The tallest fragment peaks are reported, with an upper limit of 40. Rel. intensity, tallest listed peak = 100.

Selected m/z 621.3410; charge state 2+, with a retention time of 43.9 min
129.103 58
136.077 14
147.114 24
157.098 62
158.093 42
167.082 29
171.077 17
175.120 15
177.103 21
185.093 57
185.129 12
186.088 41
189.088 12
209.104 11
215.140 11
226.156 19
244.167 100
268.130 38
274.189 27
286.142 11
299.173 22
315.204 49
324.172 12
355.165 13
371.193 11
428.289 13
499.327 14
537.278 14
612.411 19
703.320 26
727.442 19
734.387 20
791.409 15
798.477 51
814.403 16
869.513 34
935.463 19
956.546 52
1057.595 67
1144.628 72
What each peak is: 244.167 y2, 1144.628 y12, 1057.595 y11, 157.098 a2, 129.103 y1-H2O, 185.093 b2, 956.546 y10, 798.477 y8, 315.204 y3, 268.130 b3-H2O, 869.513 y9, 167.082 b2-H2O, 147.114 y1, 226.156 y2-H2O, 612.411 y6, 727.442 y7, 171.077 int(ST-H2O), 814.403 b9, 499.327 y5, 428.289 y4, 355.165 b4-H2O, 189.088 int(ST), 185.129 int(LA), 286.142 b3, 371.193 int(AADL)
Ranking:
  PSTSAADLAIAPK (confidence 0.99)
Precursor error: +0.9 ppm | Measured neutral mass: 1240.667 Da

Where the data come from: The sample was digested using trypsin. Mass spectrometer Orbitrap Fusion, fragmentation HCD.